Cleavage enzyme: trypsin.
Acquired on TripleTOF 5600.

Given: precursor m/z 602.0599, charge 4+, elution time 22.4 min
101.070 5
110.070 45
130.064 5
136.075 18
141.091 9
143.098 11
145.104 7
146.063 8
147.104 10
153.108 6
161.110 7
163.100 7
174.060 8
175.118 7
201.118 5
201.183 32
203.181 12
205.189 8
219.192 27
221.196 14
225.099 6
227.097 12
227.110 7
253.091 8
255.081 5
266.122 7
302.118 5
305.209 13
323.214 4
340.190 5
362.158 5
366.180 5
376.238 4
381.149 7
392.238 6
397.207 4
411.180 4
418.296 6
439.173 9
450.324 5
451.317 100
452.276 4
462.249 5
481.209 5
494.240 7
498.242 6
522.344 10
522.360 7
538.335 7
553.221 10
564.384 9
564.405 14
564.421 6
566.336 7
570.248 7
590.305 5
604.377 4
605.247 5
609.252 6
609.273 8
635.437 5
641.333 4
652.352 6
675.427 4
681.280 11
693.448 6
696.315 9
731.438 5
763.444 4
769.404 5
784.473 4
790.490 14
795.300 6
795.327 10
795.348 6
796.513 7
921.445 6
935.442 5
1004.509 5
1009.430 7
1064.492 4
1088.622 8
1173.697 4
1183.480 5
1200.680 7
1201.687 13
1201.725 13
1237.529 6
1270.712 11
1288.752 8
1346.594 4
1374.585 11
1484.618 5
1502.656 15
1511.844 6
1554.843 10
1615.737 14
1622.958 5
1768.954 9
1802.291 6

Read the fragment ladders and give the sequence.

The precursor's neutral mass is 2404.210 Da, given m/z 602.0599 and charge 4+.

y ladder, read from the C-terminal end, beginning with water plus a proton (19.018):
y1 451.317: +432.299 = K(+304.21)
y2 564.405: +113.088 = L/I
y3 693.448: +129.043 = E
y4 790.490: +97.042 = P
y? 1511.844: +721.354 = a stretch of undetermined residues
Step from the last y ion to MH+: 893.37 = a stretch of undetermined residues

The b-ion series, read from the N-terminus, with a start of 1.007 (one proton):
b1 174.060: +173.053 = M with the terminal +42.01
b2 302.118: +128.058 = Q
b3 439.173: +137.055 = H
b4 553.221: +114.048 = N
b5 681.280: +128.059 = Q
b6 795.327: +114.047 = N
b8 1009.430: +214.103 = possibly D + V (order not shown)
b10 1237.529: +228.099 = possibly D + L/I, or E + V, or M + P, or N + N (order not shown)
b11 1374.585: +137.056 = H
b12 1502.656: +128.071 = Q
b13 1615.737: +113.081 = L/I

Joining the ladders at b 795.327 and y 1511.844: 99.05 = V
Joining the ladders at b 1009.430 and y 1511.844: 115.05 = D

Result: [+42.0106]-MQHNQNVD<228.099>HQLPELK[+304.2054], incomplete where a mass is shown. Any L could be I.

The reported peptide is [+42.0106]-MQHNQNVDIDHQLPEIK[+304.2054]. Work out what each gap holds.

228.099 = ID (calculated 228.111)
The whole peptide comes to 2404.211 Da, against 2404.210 measured.

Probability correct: 99%
Peak annotations: imm(H) at 110.070 | a1 at 146.063 | b1 at 174.060 | b2 at 302.118 | internal LPE at 340.190 | internal IDH at 366.180 | a3 at 411.180 | b3 at 439.173 | y1 at 451.317 | internal DIDH at 481.209 | internal IDHQ at 494.240 | b4 at 553.221 | y2 at 564.405 | y3-H2O at 675.427 | b5 at 681.280 | y3 at 693.448 | y4 at 790.490 | b6 at 795.327 | b8 at 1009.430 | b10 at 1237.529 | a11 at 1346.594 | b11 at 1374.585 | b12-H2O at 1484.618 | b12 at 1502.656 | y10 at 1511.844 | b13 at 1615.737